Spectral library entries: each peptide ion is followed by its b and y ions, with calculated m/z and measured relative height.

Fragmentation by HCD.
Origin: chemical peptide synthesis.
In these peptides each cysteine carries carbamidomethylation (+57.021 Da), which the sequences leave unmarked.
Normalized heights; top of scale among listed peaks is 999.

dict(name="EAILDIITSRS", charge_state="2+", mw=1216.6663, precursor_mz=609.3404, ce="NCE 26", masses=np.array([201.087, 262.151, 314.171, 349.183, 427.255, 450.231, 452.759, 509.301, 542.282, 556.819, 563.315, 655.366, 676.399, 768.450, 791.426, 869.498, 904.510, 1017.594]), heights=np.array([380, 30, 370, 120, 50, 410, 20, 30, 160, 20, 619, 100, 410, 20, 999, 10, 809, 170]), ion=["b2", "y2", "b3", "y3", "b4", "y4", "y8^2", "y9^2", "b5", "b10^2", "y5", "b6", "y6", "b7", "y7", "b8", "y8", "y9"])

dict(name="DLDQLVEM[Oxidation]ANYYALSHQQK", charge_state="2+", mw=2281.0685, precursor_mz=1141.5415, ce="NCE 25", masses=np.array([229.118, 344.145, 403.230, 472.204, 540.289, 585.288, 627.321, 684.356, 740.405, 799.867, 811.442, 813.399, 849.401, 905.943, 960.434, 969.973, 974.505, 1027.486, 1031.471, 1084.028, 1137.569, 1251.612, 1308.578, 1322.649, 1469.684, 1471.641, 1542.678, 1598.727, 1697.795, 1810.879]), heights=np.array([111, 55, 139, 389, 305, 638, 638, 472, 222, 55, 361, 139, 250, 389, 250, 500, 444, 472, 222, 305, 278, 389, 222, 416, 361, 194, 83, 999, 472, 111]), ion=["b2", "b3", "y3", "b4", "y4", "b5", "y5", "b6", "y6", "y13^2", "y7", "b7", "y14^2", "y15^2", "b8", "y16^2", "y8", "y17^2", "b9", "y18^2", "y9", "y10", "b11", "y11", "y12", "b12", "b13", "y13", "y14", "y15"])

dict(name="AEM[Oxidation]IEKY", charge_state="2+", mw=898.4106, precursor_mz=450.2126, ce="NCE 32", masses=np.array([182.081, 201.087, 310.176, 348.122, 439.219, 552.303, 590.249, 699.338, 828.381]), heights=np.array([559, 829, 999, 579, 470, 529, 200, 739, 180]), ion=["y1", "b2", "y2", "b3", "y3", "y4", "b5", "y5", "y6"])

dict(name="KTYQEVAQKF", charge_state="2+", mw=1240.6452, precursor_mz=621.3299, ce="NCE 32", masses=np.array([166.086, 230.150, 294.181, 325.661, 361.198, 393.213, 422.240, 493.277, 521.272, 538.790, 592.345, 650.314, 721.388, 749.383, 820.420, 849.446, 948.479, 1012.510, 1076.573, 1113.557]), heights=np.array([151, 121, 999, 61, 30, 61, 151, 333, 151, 30, 182, 333, 363, 575, 787, 182, 848, 393, 91, 393]), ion=["y1", "b2", "y2", "b5^2", "y6^2", "b3", "y3", "y4", "b4", "b9^2", "y5", "b5", "y6", "b6", "b7", "y7", "b8", "y8", "b9", "y9"])

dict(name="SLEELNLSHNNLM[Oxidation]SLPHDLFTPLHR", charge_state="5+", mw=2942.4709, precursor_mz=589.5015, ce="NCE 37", masses=np.array([156.593, 175.119, 201.123, 261.661, 312.178, 330.166, 425.262, 449.251, 459.209, 522.315, 527.273, 568.304, 572.293, 616.830, 623.362, 673.372, 686.683, 715.693, 716.888, 753.388, 770.431, 790.406, 791.402, 883.515, 960.991, 998.542, 1135.601, 1232.653]), heights=np.array([20, 380, 569, 220, 250, 80, 230, 20, 40, 999, 10, 230, 20, 360, 280, 20, 50, 20, 30, 40, 350, 70, 40, 340, 20, 420, 100, 320]), ion=["y2^2", "y1", "b2", "y4^2", "y2", "b3", "y3", "y11^3", "b4", "y4", "y13^3", "y9^2", "b5", "y10^2", "y5", "y11^2", "y17^3", "y18^3", "y12^2", "y19^3", "y6", "y13^2", "y20^3", "y7", "y16^2", "y8", "y9", "y10"])

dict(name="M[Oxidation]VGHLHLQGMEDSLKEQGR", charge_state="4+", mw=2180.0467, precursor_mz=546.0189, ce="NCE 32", masses=np.array([175.119, 232.140, 247.111, 277.641, 309.172, 346.171, 360.199, 365.714, 402.713, 409.230, 441.191, 466.742, 489.242, 495.253, 497.580, 531.265, 543.267, 554.276, 560.773, 580.961, 596.785, 617.337, 625.294, 626.648, 645.655, 678.678, 682.808, 689.325, 691.334, 726.324, 730.421, 745.867, 804.419, 814.396, 817.453, 870.939, 932.480, 989.499, 1061.522, 1120.539, 1192.563, 1249.584, 1377.643]), heights=np.array([99, 111, 123, 25, 382, 136, 358, 86, 37, 518, 62, 259, 925, 123, 25, 148, 123, 86, 62, 160, 74, 679, 839, 173, 999, 222, 136, 271, 197, 86, 111, 259, 62, 345, 123, 148, 123, 12, 99, 12, 12, 74, 25]), ion=["y1", "y2", "b2", "b5^2", "y5^2", "b6^2", "y3", "y6^2", "b7^2", "y7^2", "b4", "y8^2", "y4", "b9^2", "y13^3", "y9^2", "y14^3", "b5", "b10^2", "y15^3", "y10^2", "y5", "y11^2", "y16^3", "y17^3", "y18^3", "b12^2", "y12^2", "b6", "b13^2", "y6", "y13^2", "b7", "y14^2", "y7", "y15^2", "y8", "b9", "y9", "b10", "y10", "y11", "y12"])

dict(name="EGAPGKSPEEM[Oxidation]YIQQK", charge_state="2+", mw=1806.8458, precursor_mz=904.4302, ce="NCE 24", masses=np.array([627.310, 775.880, 811.398, 1181.551, 1268.583, 1405.630]), heights=np.array([77, 999, 77, 230, 230, 77]), ion=["b7", "y13^2", "y14^2", "y9", "y10", "b13"])

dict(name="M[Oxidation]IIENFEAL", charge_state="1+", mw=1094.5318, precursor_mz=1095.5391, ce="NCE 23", masses=np.array([261.127, 332.182, 374.211, 479.250, 503.253, 593.293, 617.296, 722.336, 764.365, 835.420, 893.407, 964.444]), heights=np.array([110, 30, 290, 40, 300, 140, 420, 270, 999, 250, 979, 979]), ion=["b2", "y3", "b3", "y4", "b4", "y5", "b5", "y6", "b6", "y7", "b7", "b8"])

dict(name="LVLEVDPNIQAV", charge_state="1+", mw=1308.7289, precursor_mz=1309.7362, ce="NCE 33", masses=np.array([118.086, 213.160, 317.182, 326.244, 430.266, 455.286, 554.355, 641.362, 669.382, 756.389, 880.477, 993.562]), heights=np.array([80, 999, 210, 519, 140, 919, 230, 969, 460, 50, 220, 200]), ion=["y1", "b2", "y3", "b3", "y4", "b4", "b5", "y6", "b6", "y7", "b8", "b9"])

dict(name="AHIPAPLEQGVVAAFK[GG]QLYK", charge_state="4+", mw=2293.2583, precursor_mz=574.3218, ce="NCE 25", masses=np.array([147.113, 209.103, 294.169, 310.176, 322.187, 350.711, 415.232, 419.240, 423.260, 470.766, 479.261, 489.277, 490.277, 506.285, 507.772, 532.291, 541.803, 551.319, 557.306, 587.330, 591.338, 602.337, 606.840, 640.872, 642.359, 669.382, 677.878, 696.061, 700.414, 733.412, 793.457, 797.933, 829.457, 854.475, 903.001, 940.525, 1011.562, 1014.537, 1082.599, 1181.668, 1337.758]), heights=np.array([80, 70, 599, 120, 240, 180, 250, 30, 40, 40, 60, 50, 999, 60, 70, 50, 100, 70, 50, 40, 200, 200, 20, 50, 20, 450, 10, 10, 350, 440, 90, 440, 140, 120, 60, 160, 170, 30, 170, 100, 20]), ion=["y1", "b2", "b6^2", "y2", "b3", "b7^2", "b8^2", "b4", "y3", "y6^2", "b9^2", "y12^3", "b5", "y7^2", "b10^2", "y13^3", "y8^2", "y4", "b11^2", "b6", "y9^2", "y15^3", "b12^2", "y10^2", "b13^2", "y11^2", "b14^2", "y18^3", "b7", "y12^2", "y5", "y13^2", "b8", "y14^2", "y15^2", "y6", "y7", "b10", "y8", "y9", "y11"])

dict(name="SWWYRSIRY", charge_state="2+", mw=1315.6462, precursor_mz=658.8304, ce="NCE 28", masses=np.array([182.081, 274.119, 338.182, 429.235, 451.266, 460.198, 522.275, 538.298, 568.293, 615.314, 623.261, 779.362, 979.478]), heights=np.array([209, 924, 75, 60, 119, 224, 164, 268, 999, 104, 60, 179, 268]), ion=["y1", "b2", "y2", "y6^2", "y3", "b3", "y7^2", "y4", "b8^2", "y8^2", "b4", "b5", "b7"])

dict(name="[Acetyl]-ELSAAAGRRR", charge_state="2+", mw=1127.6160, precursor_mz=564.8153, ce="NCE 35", masses=np.array([175.119, 285.145, 308.194, 331.220, 343.712, 372.177, 379.231, 422.747, 443.214, 477.759, 479.289, 514.251, 585.288, 686.417, 757.454, 798.410, 844.486, 954.512]), heights=np.array([999, 230, 10, 40, 20, 80, 20, 30, 70, 80, 270, 80, 10, 20, 20, 80, 20, 170]), ion=["y1", "b2", "y5^2", "y2", "y6^2", "b3", "y7^2", "y8^2", "b4", "b9^2", "y9^2", "b5", "b6", "y6", "y7", "b8", "y8", "b9"])

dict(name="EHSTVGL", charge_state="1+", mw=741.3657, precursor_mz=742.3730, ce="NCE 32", masses=np.array([267.109, 354.141, 455.188, 554.257]), heights=np.array([999, 270, 340, 240]), ion=["b2", "b3", "b4", "b5"])